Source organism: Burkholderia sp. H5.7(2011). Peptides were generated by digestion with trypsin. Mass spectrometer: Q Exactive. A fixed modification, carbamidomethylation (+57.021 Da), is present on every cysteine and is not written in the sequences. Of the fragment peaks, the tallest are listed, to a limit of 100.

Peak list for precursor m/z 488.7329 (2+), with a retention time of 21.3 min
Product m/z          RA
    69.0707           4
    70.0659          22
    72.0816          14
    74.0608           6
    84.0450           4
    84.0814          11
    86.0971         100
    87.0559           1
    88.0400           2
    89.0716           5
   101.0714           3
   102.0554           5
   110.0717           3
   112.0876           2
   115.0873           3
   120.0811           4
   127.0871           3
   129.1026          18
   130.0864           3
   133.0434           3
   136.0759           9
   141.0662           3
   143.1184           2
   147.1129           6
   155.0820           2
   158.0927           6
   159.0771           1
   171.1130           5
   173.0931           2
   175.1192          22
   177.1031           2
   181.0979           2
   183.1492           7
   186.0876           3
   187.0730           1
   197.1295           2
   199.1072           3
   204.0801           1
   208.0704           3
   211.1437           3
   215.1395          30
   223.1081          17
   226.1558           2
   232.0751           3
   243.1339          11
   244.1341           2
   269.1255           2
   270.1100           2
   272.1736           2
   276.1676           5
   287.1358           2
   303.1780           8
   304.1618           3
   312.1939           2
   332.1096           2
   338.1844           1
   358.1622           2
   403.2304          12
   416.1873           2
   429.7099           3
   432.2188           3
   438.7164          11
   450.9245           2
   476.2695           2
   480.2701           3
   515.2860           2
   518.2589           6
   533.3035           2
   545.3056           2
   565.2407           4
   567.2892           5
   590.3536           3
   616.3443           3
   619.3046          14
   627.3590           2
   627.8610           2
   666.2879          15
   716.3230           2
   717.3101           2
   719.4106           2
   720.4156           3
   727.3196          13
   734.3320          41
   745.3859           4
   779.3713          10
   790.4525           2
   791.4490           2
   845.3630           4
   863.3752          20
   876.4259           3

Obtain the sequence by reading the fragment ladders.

Given a precursor m/z of 488.7329 and a charge of 2+, the neutral mass equals 975.451 Da.

From a start of water plus a proton (19.018), the y ions read from the C-terminal end:
y1 175.1192: +156.1014 = R
y2 304.1618: +129.0426 = E
y3 403.2304: +99.0686 = V
y4 518.2589: +115.0285 = D
y5 619.3046: +101.0457 = T
y6 734.3320: +115.0274 = D
y7 863.3752: +129.0432 = E
Subtracting the last y ion from MH+: 113.08 = L/I

b series read N-terminus first; origin at a proton (1.007):
b2 243.1339: +242.1266 = possibly E + L/I, or K + N (order not shown)
b3 358.1622: +115.0283 = D

It matches IEDTDVER, which is 975.451 Da by calculation. Note that the steps do not separate L from I.

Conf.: 0.99
Identified fragments:
  175.12 y1
  304.16 y2
  403.23 y3
  518.26 y4
  619.30 y5
  734.33 y6
  863.38 y7
  243.13 b2
  358.16 b3
  158.09 y1-17
  287.14 y2-17
  716.32 y6-18
  717.31 y6-17
  845.36 y7-18
  215.14 a2
  332.11 int. DTD
  72.08 imm(V)
  74.06 imm(T)
  84.05 imm(E-18)
  86.10 imm(L/I)
  88.04 imm(D)
  102.06 imm(E)
  112.09 imm(R-17)